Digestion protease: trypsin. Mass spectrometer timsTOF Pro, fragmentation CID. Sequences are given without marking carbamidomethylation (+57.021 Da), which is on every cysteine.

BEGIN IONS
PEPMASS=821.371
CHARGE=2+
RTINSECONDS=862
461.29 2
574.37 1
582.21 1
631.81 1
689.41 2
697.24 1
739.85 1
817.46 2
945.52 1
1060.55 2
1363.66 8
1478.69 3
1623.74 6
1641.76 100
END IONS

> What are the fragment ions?
- y4, 461.29
- y5 +I, 574.37
- y6 +D, 689.41
- y7 +Q, 817.46
- y8 +Q, 945.52
- y9 +D, 1060.55
- y11++ +SD, 631.81
- y12 +T, 1363.66
- y13 +D, 1478.69
- y13++, 739.85
- b5, 582.21
- b6 +D, 697.24
- p, 1641.76

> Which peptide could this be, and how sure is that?
YDTSDDQQDITRGK
Estimated probability: 99%

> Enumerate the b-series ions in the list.
b5 and b6.

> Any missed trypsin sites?
1: after R12.

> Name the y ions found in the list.
y4, y5, y6, y7, y8, y9, y11, y12 and y13.

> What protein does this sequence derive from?
Ribulose bisphosphate carboxylase/oxygenase activase, chloroplastic (RCA, P10896), residues 76 to 89 (other genes whose proteins hold it: 1).